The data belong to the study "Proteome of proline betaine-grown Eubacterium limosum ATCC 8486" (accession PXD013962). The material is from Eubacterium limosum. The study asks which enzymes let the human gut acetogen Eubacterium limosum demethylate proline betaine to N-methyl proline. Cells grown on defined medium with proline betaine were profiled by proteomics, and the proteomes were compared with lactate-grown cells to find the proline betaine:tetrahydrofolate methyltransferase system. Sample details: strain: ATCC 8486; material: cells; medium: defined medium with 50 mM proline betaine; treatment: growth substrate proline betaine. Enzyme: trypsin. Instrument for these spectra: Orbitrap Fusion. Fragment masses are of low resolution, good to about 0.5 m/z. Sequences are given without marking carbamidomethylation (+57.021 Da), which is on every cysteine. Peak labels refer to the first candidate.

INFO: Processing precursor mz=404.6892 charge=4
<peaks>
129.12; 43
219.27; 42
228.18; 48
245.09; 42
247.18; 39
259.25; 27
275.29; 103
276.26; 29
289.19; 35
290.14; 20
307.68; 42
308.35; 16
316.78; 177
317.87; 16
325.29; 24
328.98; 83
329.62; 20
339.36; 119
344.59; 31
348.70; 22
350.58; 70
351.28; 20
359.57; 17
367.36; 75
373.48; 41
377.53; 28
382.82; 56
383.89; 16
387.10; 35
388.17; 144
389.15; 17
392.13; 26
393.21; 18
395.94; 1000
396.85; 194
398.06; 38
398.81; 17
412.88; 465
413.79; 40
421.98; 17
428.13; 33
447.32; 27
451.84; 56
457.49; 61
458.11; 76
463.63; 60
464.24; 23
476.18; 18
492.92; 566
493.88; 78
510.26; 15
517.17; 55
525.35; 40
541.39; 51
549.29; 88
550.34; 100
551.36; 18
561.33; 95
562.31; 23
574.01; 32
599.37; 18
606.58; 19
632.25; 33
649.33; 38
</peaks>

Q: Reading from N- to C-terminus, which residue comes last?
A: Arginine, i.e. R.

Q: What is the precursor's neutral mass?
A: 1614.728 Da, the result of (m/z minus 1.00728) times 4.

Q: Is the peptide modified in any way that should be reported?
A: No modification to report.

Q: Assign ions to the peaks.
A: 289.19 = y2, 549.29 = y4, 275.29 = y4²⁺, 339.36 = y5²⁺, 412.88 = y6²⁺, 492.92 = y7²⁺, 328.98 = y7³⁺, 550.34 = y8²⁺, 228.18 = b2, 388.17 = b3, 517.17 = b4, 632.25 = b5, 316.78 = b5²⁺, 389.15 = b3 iso1

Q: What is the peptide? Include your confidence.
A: KVCEDCFKPYNR
Confidence: 0.99
Could also be: none in contention

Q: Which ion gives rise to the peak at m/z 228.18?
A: m/z 228.18 = b2; the first 2 residues (KV), charge 1+.